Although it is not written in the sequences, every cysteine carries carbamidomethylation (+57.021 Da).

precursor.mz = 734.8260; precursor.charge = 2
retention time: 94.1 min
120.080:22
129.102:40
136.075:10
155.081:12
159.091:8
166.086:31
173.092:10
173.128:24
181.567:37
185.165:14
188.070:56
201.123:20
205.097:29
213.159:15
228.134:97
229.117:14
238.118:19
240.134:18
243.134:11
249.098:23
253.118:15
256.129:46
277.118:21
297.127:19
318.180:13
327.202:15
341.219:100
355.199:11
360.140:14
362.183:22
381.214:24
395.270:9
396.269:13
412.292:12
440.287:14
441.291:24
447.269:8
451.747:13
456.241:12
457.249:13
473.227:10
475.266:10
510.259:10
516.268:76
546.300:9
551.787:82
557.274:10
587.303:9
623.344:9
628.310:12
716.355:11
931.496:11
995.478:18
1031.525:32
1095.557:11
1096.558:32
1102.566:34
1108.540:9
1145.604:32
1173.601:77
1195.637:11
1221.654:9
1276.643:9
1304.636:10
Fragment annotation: 205.097 (y1 +W), 318.180 (y2 +L), 213.159 (b2 +IV), 587.303 (b6), 185.165 (a2), 159.091 (Imm-W)
Leading candidate: IVSASESGEMCLW (fair, 80%)

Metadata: Sampled organism(s): Homo sapiens. Proteins were subjected to digestion with chymotrypsin. The instrument in this experiment was Orbitrap Eclipse; ions were fragmented by HCD.